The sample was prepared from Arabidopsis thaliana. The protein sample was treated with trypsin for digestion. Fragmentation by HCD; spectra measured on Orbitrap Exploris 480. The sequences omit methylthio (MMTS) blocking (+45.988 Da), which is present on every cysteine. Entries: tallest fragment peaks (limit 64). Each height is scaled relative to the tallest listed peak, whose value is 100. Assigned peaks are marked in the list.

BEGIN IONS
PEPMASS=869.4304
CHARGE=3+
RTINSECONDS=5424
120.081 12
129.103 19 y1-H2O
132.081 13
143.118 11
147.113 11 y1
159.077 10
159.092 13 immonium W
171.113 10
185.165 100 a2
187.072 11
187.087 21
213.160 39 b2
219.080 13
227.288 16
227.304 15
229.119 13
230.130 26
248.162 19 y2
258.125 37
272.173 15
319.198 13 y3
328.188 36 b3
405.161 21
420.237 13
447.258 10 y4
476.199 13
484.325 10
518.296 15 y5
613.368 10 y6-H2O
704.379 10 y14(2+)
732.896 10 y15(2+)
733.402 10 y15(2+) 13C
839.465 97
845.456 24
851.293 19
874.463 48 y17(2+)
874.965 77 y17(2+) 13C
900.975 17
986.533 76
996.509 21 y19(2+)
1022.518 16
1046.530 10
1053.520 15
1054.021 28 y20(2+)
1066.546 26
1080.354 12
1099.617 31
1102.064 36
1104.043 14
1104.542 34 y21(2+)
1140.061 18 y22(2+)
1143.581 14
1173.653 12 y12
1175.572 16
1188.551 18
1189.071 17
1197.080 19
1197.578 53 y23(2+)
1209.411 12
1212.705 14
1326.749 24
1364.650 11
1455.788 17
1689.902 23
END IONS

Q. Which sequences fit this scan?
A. VLDATDN[+0.9840]EPWGPHGTALAEIAQATK
Confidence in the match: 95%

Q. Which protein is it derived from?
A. Clathrin interactor EPSIN 1 (EPSIN1, Q8VY07), residues 32 to 56 (not unique: other genes encoding it, 2).

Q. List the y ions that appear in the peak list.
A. y1, y2, y3, y4, y5, y12, y14, y15, y17, y19, y20, y21, y22 and y23.

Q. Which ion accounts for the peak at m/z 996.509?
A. The ion y19(2+) gives the peak at m/z 996.509; it corresponds to the last 19 residues (NEPWGPHGTALAEIAQATK), charge 2+.

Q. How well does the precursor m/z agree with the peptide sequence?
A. Calculated m/z 869.4293 implies an error of +1.3 ppm.